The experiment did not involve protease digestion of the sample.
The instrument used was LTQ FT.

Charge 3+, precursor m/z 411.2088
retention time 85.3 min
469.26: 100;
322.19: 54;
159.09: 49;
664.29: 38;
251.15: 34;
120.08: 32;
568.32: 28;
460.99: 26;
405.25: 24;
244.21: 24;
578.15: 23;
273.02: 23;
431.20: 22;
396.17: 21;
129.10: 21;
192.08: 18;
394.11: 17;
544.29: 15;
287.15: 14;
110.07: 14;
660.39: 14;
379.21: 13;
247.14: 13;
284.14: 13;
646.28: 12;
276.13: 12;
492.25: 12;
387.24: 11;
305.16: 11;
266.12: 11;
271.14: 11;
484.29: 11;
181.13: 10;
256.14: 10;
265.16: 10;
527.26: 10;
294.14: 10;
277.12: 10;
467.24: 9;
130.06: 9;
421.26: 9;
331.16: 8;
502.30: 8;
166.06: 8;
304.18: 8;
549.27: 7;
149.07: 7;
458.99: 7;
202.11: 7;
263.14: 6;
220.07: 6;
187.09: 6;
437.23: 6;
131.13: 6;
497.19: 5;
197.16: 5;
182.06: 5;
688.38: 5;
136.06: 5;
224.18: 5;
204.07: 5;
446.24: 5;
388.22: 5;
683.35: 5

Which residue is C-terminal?
Phenylalanine, written F.

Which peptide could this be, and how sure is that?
{"KTFDGDVFRF": "99%"}

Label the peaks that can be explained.
120.08 [imm. F], 304.18 [y(2)-H2O], 305.16 [y(2)-NH3], 322.19 [y(2)], 469.26 [y(3)], 492.25 [b(4)], 549.27 [b(5)], 568.32 [y(4)], 646.28 [b(6)-H2O], 664.29 [b(6)], 683.35 [y(5)]
Probably co-isolated: KLYPWIHQF [z=3] - 294.14 [y(2)], 405.25 [b(3)], 431.20 [y(3)], 502.30 [b(4)], 544.29 [y(4)], 688.38 [b(5)]